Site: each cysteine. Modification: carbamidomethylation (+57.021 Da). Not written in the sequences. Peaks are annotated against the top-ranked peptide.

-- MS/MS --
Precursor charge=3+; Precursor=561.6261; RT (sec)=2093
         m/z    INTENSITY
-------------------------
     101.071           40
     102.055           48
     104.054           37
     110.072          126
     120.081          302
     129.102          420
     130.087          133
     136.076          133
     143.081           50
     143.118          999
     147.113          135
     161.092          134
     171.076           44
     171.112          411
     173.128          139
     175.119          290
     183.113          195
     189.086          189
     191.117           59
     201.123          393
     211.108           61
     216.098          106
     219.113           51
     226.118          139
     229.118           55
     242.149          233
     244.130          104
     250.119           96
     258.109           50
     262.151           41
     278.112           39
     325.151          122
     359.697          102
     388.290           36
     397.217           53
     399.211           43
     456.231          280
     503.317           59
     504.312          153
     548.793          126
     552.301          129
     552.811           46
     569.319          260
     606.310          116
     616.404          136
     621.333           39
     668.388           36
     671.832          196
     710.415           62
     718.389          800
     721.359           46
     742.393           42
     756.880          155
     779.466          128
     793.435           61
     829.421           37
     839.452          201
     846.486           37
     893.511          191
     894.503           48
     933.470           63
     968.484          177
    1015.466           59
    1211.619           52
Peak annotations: 175.119 y1; 262.151 y2; 399.211 y3; 456.231 y4; 569.319 y5; 668.388 y6; 839.452 y8; 968.484 y9; 548.793 y10²⁺; 1211.619 y11; 606.310 y11²⁺; 671.832 y12²⁺; 721.359 y13²⁺; 756.880 y14²⁺; 171.112 b2; 242.149 b3; 143.118 a2; 244.130 int(DK); 102.055 imm. E; 104.054 imm. M; 110.072 imm. H
ID: GIAVMDKEGNVLGHSR, 0.99
Molecular formula: C70H119N23O23S
Theoretical neutral mass: 1681.8570 Da
Error: -0.3 ppm
Explained intensity: 43%
Bonds covered: 13 of 15
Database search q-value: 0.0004
Source protein: Sideroflexin-4 (SFXN4, Q6P4A7)
Neutral mass: 1681.856 Da
Order not fixed by the main ion series: G1-I2, G9-N10

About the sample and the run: Origin (species): Homo sapiens. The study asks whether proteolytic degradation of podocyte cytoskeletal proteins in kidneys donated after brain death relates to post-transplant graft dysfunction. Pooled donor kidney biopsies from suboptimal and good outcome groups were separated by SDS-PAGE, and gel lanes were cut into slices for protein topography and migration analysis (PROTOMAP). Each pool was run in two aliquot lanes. Recorded for this sample: run type: fraction series; material: kidney cortex biopsy, pooled; fraction: gel slice 16. For digestion, trypsin was used. Measurements were performed with Q Exactive HF as the instrument.